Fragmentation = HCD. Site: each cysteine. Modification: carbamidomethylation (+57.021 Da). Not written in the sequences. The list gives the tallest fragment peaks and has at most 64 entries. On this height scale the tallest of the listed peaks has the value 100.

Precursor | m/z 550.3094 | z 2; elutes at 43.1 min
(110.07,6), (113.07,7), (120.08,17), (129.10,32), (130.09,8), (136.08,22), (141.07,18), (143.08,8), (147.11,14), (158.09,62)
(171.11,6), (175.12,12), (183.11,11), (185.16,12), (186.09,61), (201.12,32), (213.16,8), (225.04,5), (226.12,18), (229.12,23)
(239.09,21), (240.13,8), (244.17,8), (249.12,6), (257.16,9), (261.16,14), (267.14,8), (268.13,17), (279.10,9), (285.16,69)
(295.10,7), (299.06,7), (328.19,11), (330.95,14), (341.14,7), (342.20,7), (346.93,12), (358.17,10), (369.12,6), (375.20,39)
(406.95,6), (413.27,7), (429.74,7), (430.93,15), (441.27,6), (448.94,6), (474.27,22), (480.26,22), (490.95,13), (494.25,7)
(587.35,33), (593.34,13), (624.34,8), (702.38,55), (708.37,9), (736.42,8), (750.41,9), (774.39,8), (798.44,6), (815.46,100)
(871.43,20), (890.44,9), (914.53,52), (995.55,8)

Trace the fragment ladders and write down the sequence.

The neutral mass is 1098.604 Da for the 2+ precursor at m/z 550.3094.

In the y series, reading runs from the C-terminus and begins at water plus a proton (19.018):
y1 147.11: +128.09 = K
y2 261.16: +114.05 = N
y3 375.20: +114.04 = N
y4 474.27: +99.07 = V
y5 587.35: +113.08 = L/I
y6 702.38: +115.03 = D
y7 815.46: +113.08 = L/I
y8 914.53: +99.07 = V
The last y ion falls 185.08 short of MH+, which corresponds to tentatively A + N, or G + Q, order unknown

Series: b; read from: N-terminus; start: a proton (1.007):
b2 186.09: +185.08 = tentatively A + N, or G + Q, order unknown
b3 285.16: +99.07 = V

Putting the steps together: (185.08 Da)VLDLVNNK. This is not a full sequence. L is written for L/I.

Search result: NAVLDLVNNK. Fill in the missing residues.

185.08: NA, 185.080 by calculation
Calculated mass 1098.603 Da; observed 1098.604 Da.

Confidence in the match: 99%
Peak labels:
y1-H2O 129.10
y1-NH3 130.09
y1 147.11
a2 158.09
int AV 171.11
int VL-CO 185.16
b2 186.09
int LD-CO 201.12
int VL 213.16
int LD 229.12
a3 257.16
y2 261.16
b3-H2O 267.14
b3-NH3 268.13
b3 285.16
int VLD 328.19
int LDL 342.20
y3-NH3 358.17
y3 375.20
int VLDL 441.27
y4 474.27
y5 587.35
y6 702.38
y7-NH3 798.44
y7 815.46
y8 914.53